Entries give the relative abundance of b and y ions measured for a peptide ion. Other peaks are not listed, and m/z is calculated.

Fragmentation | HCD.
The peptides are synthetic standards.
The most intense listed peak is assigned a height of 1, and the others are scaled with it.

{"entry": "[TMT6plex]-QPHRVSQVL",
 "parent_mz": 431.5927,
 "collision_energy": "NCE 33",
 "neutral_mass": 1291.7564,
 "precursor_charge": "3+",
 "mzs": [132.10, 231.17, 358.23, 359.23, 374.72, 424.26, 467.77, 468.27, 531.80, 581.34],
 "intensities": [0.15, 0.03, 0.08, 0.01, 0.06, 0.01, 0.17, 0.07, 1.00, 0.09],
 "label": ["y1", "y2", "b1", "y3", "b4(2+)", "b5(2+)", "b6(2+)", "y8(2+)", "b7(2+)", "b8(2+)"]}

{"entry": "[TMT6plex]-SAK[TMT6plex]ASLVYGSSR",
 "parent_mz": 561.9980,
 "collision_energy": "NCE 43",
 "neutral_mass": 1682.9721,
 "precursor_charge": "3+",
 "mzs": [175.12, 262.15, 317.20, 349.18, 373.25, 388.24, 406.20, 408.77, 452.29, 508.83, 558.36, 569.27, 639.89, 648.88, 668.34, 668.41, 684.40, 755.44, 781.42, 868.45, 903.57, 939.49, 1016.65],
 "intensities": [0.78, 0.11, 0.33, 0.05, 0.17, 0.12, 0.19, 0.19, 0.95, 1.00, 0.69, 0.30, 0.13, 0.06, 0.12, 0.10, 0.10, 0.15, 0.12, 0.18, 0.05, 0.16, 0.02],
 "label": ["y1", "y2", "b1", "y3", "b3(2+)", "b2", "y4", "b4(2+)", "b5(2+)", "b6(2+)", "b7(2+)", "y5", "b8(2+)", "y10(2+)", "y6", "b9(2+)", "y11(2+)", "b11(2+)", "y7", "y8", "b5", "y9", "b6"]}

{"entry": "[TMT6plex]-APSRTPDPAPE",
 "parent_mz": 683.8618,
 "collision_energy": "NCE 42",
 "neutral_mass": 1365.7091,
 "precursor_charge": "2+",
 "mzs": [148.06, 245.11, 301.21, 316.15, 371.72, 413.20, 420.25, 477.76, 485.29, 526.29, 561.81, 625.28, 641.39, 742.44, 839.49, 954.52, 1066.52, 1122.61],
 "intensities": [0.01, 0.57, 0.28, 0.02, 0.03, 0.03, 0.03, 1.00, 0.06, 0.06, 0.03, 0.01, 0.03, 0.01, 0.01, 0.17, 0.08, 0.02],
 "label": ["y1", "y2", "b1", "y3", "b5(2+)", "y4", "b6(2+)", "b7(2+)", "b3", "b8(2+)", "b9(2+)", "y6", "b4", "b5", "b6", "b7", "y10", "b9"]}

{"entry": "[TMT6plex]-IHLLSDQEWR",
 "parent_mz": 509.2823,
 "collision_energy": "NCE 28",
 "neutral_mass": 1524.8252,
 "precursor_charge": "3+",
 "mzs": [175.12, 240.66, 297.20, 343.25, 353.74, 361.20, 397.26, 410.68, 454.77, 467.22, 480.31, 490.24, 518.80, 523.77, 583.32, 593.40, 618.30, 706.48, 733.33, 793.51, 820.36, 908.54, 933.44, 1046.53],
 "intensities": [0.05, 0.22, 0.53, 0.08, 0.18, 0.19, 0.10, 0.01, 0.14, 0.04, 1.00, 0.07, 0.04, 0.02, 0.07, 0.37, 0.18, 0.04, 0.18, 0.01, 0.88, 0.01, 0.29, 0.01],
 "label": ["y1", "b2(2+)", "b3(2+)", "b1", "b4(2+)", "y2", "b5(2+)", "y6(2+)", "b6(2+)", "y7(2+)", "b2", "y3", "b7(2+)", "y8(2+)", "b8(2+)", "b3", "y4", "b4", "y5", "b5", "y6", "b6", "y7", "y8"]}

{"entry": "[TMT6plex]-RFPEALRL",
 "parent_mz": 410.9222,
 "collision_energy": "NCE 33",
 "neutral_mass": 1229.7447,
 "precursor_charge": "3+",
 "mzs": [132.10, 193.64, 267.17, 288.20, 349.71, 380.22, 386.27, 401.29, 415.74, 472.32, 601.37, 698.42, 759.44, 830.47, 845.49],
 "intensities": [0.28, 0.81, 0.11, 0.18, 0.23, 0.40, 0.11, 0.32, 0.64, 1.00, 0.62, 0.54, 0.07, 0.08, 0.15],
 "label": ["y1", "b1(2+)", "b2(2+)", "y2", "y6(2+)", "b4(2+)", "b1", "y3", "b5(2+)", "y4", "y5", "y6", "b4", "b5", "y7"]}

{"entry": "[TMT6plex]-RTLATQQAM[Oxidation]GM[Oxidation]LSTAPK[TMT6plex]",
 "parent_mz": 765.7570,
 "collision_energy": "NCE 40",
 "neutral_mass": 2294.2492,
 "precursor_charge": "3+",
 "mzs": [237.17, 244.16, 376.28, 386.27, 386.75, 450.78, 473.33, 487.32, 514.81, 544.37, 550.32, 623.84, 645.41, 652.35, 671.44, 725.87, 732.45, 772.49, 845.53, 900.55, 1028.60, 1099.64, 1303.70],
 "intensities": [0.07, 0.01, 0.21, 0.04, 0.02, 0.10, 1.00, 0.01, 0.33, 0.21, 0.23, 0.09, 0.17, 0.13, 0.03, 0.03, 0.26, 0.04, 0.10, 0.11, 0.08, 0.07, 0.01],
 "label": ["y2(2+)", "b2(2+)", "y1", "b1", "b5(2+)", "b6(2+)", "y2", "b2", "b7(2+)", "y3", "b8(2+)", "b9(2+)", "y4", "b10(2+)", "b4", "b11(2+)", "y5", "b5", "y6", "b6", "b7", "b8", "b10"]}

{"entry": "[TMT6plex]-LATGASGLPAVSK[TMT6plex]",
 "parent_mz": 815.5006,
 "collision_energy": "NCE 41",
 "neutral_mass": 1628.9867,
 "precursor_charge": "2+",
 "mzs": [343.25, 376.28, 414.29, 463.31, 515.34, 562.38, 572.36, 643.40, 730.47, 787.45, 900.54, 987.60, 1068.63, 1115.66],
 "intensities": [0.59, 0.31, 0.35, 0.51, 0.15, 0.16, 0.19, 0.18, 1.00, 0.60, 0.47, 0.10, 0.09, 0.05],
 "label": ["b1", "y1", "b2", "y2", "b3", "y3", "b4", "b5", "y5", "b7", "b8", "y8", "b10", "y10"]}

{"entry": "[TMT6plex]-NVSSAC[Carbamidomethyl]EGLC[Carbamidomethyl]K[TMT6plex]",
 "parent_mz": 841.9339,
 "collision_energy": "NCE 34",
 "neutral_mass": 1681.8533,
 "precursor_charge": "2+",
 "mzs": [344.21, 376.28, 443.28, 530.31, 536.31, 617.35, 649.39, 688.38, 706.41, 835.45, 848.41, 977.46, 995.49, 1034.48, 1066.52, 1147.56, 1153.55, 1240.59, 1307.59, 1339.65],
 "intensities": [1.00, 0.50, 0.71, 0.39, 0.48, 0.26, 0.11, 0.24, 0.52, 0.19, 0.17, 0.24, 0.25, 0.15, 0.18, 0.13, 0.18, 0.39, 0.07, 0.12],
 "label": ["b1", "y1", "b2", "b3", "y2", "b4", "y3", "b5", "y4", "y5", "b6", "b7", "y6", "b8", "y7", "b9", "y8", "y9", "b10", "y10"]}